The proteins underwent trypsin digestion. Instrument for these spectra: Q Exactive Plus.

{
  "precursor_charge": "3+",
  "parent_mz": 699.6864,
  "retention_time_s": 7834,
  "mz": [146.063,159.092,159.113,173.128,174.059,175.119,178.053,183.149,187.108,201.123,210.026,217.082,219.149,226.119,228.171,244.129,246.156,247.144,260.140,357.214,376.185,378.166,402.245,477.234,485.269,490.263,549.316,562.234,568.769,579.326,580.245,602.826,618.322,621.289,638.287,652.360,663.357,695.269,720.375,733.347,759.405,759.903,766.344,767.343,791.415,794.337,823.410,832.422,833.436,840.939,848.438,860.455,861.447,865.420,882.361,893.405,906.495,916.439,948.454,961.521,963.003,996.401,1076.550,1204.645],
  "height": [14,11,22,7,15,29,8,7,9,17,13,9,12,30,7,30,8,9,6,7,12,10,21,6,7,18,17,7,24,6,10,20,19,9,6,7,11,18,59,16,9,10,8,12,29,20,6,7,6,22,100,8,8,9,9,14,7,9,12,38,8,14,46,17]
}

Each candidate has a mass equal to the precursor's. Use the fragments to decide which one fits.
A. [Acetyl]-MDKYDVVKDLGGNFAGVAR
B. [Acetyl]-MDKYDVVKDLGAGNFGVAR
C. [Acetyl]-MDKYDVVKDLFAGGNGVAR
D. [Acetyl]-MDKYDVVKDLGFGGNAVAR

B, sequence [Acetyl]-MDKYDVVKDLGAGNFGVAR. Counting the matched b and y ions gives 18 for A, 21 for B, 17 for C and 17 for D.

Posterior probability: 99%
Marked peaks:
- y9, 848.438
- y7, 720.375
- y11, 1076.550
- y10, 961.521
- DK internal, 244.129
- y1, 175.119
- y8, 791.415
- b9^2+, 568.769
- y16^2+, 840.939
- y4, 402.245
- y12^2+, 602.826
- b6, 794.337
- b5, 695.269
- y5, 549.316
- y12, 1204.645
- b1, 174.059
- b7, 893.405
- a1, 146.063
- y6, 663.357
- YDV internal, 378.166
- b4, 580.245
- y15^2+ isotope, 759.903
- y15^2+, 759.405
- a6, 766.344
- y2, 246.156
- b4-18, 562.234
- y13^2+, 652.360
- VK internal, 228.171
- KDL internal, 357.214
- y16-17^2+, 832.422
- YDVV internal, 477.234